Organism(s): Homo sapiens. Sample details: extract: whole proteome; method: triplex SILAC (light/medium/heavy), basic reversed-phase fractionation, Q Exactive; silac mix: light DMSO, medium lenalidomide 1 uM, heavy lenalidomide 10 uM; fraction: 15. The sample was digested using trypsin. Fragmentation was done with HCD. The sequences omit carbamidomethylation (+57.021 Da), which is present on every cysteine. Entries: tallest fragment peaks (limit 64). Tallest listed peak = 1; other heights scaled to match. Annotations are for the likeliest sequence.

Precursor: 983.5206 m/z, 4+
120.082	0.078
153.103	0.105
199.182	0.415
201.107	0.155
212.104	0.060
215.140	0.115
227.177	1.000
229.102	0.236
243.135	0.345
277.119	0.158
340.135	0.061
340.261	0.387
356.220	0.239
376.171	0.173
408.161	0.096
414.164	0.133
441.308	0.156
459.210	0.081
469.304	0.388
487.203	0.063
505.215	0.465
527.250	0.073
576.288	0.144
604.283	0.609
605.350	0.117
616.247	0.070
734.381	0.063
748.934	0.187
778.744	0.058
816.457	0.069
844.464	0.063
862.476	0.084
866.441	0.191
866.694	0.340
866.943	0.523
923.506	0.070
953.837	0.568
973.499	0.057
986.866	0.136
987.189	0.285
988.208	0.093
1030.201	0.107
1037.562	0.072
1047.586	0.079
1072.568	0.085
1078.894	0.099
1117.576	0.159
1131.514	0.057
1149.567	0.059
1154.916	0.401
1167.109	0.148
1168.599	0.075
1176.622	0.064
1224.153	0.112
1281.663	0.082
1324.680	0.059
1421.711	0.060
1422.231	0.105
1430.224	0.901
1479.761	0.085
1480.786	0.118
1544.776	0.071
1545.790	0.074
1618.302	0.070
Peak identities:
- 605.350: y5
- 734.381: y6
- 862.476: y7
- 1047.586: y9
- 1176.622: y10
- 816.457: y14++
- 923.506: y16++
- 1037.562: y18++
- 1117.576: y19++
- 1167.109: y20++
- 1324.680: y23++
- 1430.224: y25++
- 953.837: y25+++
- 1479.761: y26++
- 1078.894: y28+++
- 1154.916: y30+++
- 227.177: b2
- 340.261: b3
- 469.304: b4
- 844.464: b7
- 973.499: b8
- 1072.568: b9
- 1421.711: y25-NH3++
- 199.182: a2
- 441.308: a4
- 201.107: internal PM-CO
- 212.104: internal PN
- 215.140: internal LE-CO
- 229.102: internal PM
- 243.135: internal LE
- 277.119: internal FE
- 356.220: internal LLE
- 376.171: internal PMF
- 414.164: internal PNSD
- 604.283: internal PMFEV
- 120.082: imm. F
Suggested sequence: LLLEPMFEVPNSDIVCVEVDKEVVEGKKEPGYIR [confident]
Modified residues: only the fixed ones | Monoisotopic mass: 3930.0159 Da | Source protein: ATP-dependent clpX-like chaperone, mitochondrial (CLPX, O76031) | Protein positions: 571-604 | Organism: Homo sapiens